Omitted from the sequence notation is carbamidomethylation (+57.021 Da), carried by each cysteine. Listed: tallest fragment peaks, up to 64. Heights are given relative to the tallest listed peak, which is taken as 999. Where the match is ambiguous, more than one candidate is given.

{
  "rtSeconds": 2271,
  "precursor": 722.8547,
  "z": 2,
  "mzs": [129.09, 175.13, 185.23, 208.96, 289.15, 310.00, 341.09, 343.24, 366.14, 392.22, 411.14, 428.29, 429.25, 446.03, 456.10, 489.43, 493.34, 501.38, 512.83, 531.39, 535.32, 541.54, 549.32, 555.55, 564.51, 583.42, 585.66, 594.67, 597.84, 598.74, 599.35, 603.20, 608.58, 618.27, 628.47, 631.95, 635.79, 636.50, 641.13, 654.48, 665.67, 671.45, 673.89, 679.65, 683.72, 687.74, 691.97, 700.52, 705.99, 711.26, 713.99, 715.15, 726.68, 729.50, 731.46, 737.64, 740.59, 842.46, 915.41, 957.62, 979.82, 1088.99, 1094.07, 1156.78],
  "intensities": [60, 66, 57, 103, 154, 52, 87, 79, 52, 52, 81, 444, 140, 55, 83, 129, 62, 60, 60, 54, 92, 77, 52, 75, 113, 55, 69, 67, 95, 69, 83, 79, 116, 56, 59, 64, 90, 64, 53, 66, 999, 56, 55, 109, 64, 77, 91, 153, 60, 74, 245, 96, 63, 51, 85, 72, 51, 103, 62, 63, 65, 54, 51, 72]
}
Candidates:
  DARIEELEAENR (high, 99%)
Modified residues: none
Chemical formula: C58H97N19O24
Calculated monoisotopic mass: 1443.6954 Da
Mass error: -0.4 ppm
Share of listed intensity explained: 40%
Backbone bonds with an ion: 8 of 11
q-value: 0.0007
Order taken from the database: A2-R3, A9-E10
Ions assigned: 175.13 is y(1), 289.15 is y(2), 343.24 is b(3), 428.29 is a(4), 456.10 is b(4), 489.43 is y(4), 618.27 is y(5), 635.79 is b(11)++, 665.67 is y(11)++, 713.99 is prec-H2O++, 731.46 is y(6), 842.46 is y(7)-H2O

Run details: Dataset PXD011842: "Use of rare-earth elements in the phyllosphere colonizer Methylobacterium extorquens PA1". Material from Methylorubrum extorquens PA1 was analysed. Sample details: strain: PA1; material: bacterial cells. Digestion was done with trypsin. Precursors were fragmented using HCD; instrument: Orbitrap Fusion. Expect fragment mass errors of up to 0.5 m/z.